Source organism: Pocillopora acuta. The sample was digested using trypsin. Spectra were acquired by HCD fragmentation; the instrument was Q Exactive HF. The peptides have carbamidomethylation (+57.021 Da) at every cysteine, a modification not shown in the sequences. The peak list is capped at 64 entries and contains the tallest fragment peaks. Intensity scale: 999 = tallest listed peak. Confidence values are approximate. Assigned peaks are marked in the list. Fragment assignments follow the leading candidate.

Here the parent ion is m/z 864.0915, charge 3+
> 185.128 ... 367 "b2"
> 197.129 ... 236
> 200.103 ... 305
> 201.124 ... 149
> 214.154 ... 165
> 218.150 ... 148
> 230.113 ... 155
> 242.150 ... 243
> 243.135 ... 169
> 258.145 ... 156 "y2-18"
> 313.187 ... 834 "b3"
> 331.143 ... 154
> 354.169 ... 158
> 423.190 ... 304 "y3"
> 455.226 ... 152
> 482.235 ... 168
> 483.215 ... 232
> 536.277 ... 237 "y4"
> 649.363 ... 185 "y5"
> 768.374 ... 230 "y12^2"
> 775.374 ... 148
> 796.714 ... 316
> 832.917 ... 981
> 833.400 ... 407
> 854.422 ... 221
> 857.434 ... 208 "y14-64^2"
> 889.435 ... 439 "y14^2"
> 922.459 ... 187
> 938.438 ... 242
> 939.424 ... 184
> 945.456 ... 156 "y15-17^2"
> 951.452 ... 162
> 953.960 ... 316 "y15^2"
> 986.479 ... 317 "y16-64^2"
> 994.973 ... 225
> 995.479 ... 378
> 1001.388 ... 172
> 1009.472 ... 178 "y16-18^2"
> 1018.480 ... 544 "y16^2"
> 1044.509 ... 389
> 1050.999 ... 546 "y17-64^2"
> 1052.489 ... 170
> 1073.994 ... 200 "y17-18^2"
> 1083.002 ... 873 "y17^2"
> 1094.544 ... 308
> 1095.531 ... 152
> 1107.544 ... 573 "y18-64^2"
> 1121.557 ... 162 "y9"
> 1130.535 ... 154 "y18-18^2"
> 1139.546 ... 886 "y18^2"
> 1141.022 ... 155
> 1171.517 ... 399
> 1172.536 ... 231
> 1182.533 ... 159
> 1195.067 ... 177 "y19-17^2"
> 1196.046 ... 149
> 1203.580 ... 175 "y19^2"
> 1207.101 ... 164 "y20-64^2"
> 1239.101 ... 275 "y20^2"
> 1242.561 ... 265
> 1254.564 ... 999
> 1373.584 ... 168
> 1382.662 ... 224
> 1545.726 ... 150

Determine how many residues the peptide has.
It has 21 residues.

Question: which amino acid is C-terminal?
K, lysine.

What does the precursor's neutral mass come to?
It is 2589.253 Da, since (m/z − 1.00728) × 3 gives that value.

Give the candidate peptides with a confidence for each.
#1 IAQLEEELEEERTQNELLM(+15.99)EK, confident, 99%